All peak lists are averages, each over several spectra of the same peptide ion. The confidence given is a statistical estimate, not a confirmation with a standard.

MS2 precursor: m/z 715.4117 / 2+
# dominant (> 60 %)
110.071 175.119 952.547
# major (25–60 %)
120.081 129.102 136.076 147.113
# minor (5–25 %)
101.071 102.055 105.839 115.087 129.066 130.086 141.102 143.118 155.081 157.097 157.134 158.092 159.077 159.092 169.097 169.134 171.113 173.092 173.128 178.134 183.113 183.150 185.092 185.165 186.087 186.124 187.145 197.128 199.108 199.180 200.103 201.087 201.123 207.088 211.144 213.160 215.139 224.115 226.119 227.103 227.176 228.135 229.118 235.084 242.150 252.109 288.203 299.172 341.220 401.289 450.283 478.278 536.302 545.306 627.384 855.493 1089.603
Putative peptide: LLNHPEVPELIR
Reliability: 0.99
Molecular formula: C65H108N18O18
Monoisotopic mass: 1428.8089 Da
Bond coverage: 8 of 11
Protein match: HTH-type transcriptional regulator MalT (malT, P06993)
Annotated peaks: 102.055 = immonium E | 110.071 = immonium H | 158.092 = y1-NH3 | 175.119 = y1 | 199.180 = a2 | 227.176 = b2 | 288.203 = y2 | 341.220 = b3 | 401.289 = y3 | 450.283 = a4 | 478.278 = b4 | 536.302 = y9-H2O^2 | 545.306 = y9^2 | 627.384 = y5 | 855.493 = y7 | 952.547 = y8 | 1089.603 = y9

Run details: Organism of origin: Escherichia coli. Fragmentation: HCD.